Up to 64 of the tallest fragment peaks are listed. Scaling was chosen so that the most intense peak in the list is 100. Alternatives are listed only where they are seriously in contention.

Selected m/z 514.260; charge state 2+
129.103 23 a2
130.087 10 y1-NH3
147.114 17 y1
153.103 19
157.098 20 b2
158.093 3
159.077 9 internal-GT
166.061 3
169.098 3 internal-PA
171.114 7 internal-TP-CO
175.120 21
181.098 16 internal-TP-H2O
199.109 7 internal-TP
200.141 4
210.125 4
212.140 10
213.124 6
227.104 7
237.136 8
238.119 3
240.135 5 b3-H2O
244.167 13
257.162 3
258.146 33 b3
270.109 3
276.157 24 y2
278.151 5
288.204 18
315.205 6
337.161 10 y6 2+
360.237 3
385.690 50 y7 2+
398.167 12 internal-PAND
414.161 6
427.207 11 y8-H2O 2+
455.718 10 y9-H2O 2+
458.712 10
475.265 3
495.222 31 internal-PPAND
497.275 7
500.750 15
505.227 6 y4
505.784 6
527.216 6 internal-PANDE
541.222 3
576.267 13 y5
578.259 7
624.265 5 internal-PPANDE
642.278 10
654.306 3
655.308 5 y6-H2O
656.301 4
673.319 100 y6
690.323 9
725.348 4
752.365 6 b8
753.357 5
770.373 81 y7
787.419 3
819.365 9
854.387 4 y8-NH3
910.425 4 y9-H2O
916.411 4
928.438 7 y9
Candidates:
1. VGTPPANDEK, probability 99%
Bond coverage: 8 of 9
Residues the ladder does not order: N7-D8

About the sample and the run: This one is from Arabidopsis thaliana. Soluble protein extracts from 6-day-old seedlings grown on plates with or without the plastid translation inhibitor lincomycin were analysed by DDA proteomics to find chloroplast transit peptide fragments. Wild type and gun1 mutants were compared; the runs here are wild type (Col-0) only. Experimental condition: strain: Col-0; genotype: wild type; material: seedlings (cotyledons); treatment: lincomycin; time: 6 days after sowing; extract: soluble protein fraction. The digestion used trypsin. Acquisition instrument: Q Exactive.